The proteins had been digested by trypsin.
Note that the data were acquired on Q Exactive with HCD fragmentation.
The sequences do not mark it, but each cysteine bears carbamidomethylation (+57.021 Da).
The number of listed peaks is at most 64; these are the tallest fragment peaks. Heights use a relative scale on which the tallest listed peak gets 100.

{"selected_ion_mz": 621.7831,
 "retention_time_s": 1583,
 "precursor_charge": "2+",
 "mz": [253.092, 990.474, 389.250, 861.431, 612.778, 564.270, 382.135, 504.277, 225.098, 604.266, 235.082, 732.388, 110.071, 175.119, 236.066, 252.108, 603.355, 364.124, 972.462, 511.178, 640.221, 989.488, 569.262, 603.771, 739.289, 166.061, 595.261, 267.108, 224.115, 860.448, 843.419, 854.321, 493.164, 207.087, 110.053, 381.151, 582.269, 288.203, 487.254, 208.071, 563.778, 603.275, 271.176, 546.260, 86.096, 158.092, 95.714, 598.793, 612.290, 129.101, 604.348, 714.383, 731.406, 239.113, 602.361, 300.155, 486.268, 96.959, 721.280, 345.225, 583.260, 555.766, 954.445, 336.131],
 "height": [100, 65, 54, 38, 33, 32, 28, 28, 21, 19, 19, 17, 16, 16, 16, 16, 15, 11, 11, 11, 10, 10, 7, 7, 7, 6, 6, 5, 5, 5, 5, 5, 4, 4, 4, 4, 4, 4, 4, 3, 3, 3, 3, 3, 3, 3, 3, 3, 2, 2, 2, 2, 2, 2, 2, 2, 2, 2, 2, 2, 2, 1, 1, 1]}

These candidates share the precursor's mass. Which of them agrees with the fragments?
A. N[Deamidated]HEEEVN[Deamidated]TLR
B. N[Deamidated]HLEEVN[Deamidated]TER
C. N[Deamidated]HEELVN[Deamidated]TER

A, N[Deamidated]HEEEVN[Deamidated]TLR. The b and y ion matches total 14 for A, 4 for B and 8 for C.

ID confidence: 0.99
Annotated peaks:
ion	m/z
y1	175.119
y2	288.203
y3	389.250
y4	504.277
y6	732.388
y7	861.431
y8	990.474
y9^2	564.270
b2	253.092
b3	382.135
b4	511.178
b5	640.221
b6	739.289
b7	854.321
y1-17	158.092
y2-17	271.176
y4-18	486.268
y4-17	487.254
y6-18	714.383
y7-18	843.419
y8-18	972.462
b2-18	235.082
b2-17	236.066
b3-18	364.124
b4-18	493.164
b6-18	721.280
a2	225.098
parent-18^2	612.778
int(HE-28)	239.113
int(HE)	267.108
L/I immonium	86.096
H immonium	110.071